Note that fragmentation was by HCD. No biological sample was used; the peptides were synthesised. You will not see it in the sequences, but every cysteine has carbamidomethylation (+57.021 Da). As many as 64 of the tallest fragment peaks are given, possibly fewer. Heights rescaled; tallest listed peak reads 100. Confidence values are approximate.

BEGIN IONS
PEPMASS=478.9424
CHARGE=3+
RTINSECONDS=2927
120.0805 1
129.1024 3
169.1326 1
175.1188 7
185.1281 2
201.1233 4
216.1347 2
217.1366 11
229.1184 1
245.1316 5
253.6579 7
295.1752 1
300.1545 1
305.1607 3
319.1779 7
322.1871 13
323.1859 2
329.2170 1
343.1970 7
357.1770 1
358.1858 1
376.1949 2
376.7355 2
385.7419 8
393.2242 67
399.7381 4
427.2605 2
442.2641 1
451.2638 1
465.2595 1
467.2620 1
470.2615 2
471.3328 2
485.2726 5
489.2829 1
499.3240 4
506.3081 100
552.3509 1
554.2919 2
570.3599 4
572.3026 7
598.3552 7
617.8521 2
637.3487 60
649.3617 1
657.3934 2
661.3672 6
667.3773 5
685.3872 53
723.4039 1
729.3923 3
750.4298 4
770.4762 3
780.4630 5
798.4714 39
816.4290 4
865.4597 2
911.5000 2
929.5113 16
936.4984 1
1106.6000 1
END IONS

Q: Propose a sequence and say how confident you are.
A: ISKGIADIMIAFR
Confidence in the match: 99%

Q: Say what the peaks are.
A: y1 175.1188; y2 322.1871; y3 393.2242; y4 506.3081; y4^2+ 253.6579; y5 637.3487; y5^2+ 319.1779; y6 750.4298; y7 865.4597; y8 936.4984; y10 1106.6000; y11^2+ 617.8521; y12^2+ 661.3672; b2 201.1233; b3 329.2170; b5 499.3240; b6 570.3599; b7 685.3872; b7^2+ 343.1970; b8 798.4714; b8^2+ 399.7381; b9 929.5113; b9^2+ 465.2595; y2-NH3 305.1607; y3-NH3 376.1949; y4-NH3 489.2829; b6-H2O 552.3509; b7-H2O 667.3773; b8-H2O 780.4630; b9-H2O 911.5000; a7 657.3934; a8 770.4762; int(IA) 185.1281; int(SK) 216.1347; int(IM-CO) 217.1366; int(DI) 229.1184; int(IM) 245.1316; int(IAD) 300.1545; int(GIAD) 357.1770; imm(F) 120.0805

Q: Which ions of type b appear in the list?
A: b2, b3, b5, b6, b7, b8 and b9.

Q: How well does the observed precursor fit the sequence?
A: The mass error is -0.8 ppm, as the calculated m/z is 478.9428.

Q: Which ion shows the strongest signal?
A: That peak, m/z 506.3081, is y4: the last 4 residues (IAFR), charge 1+.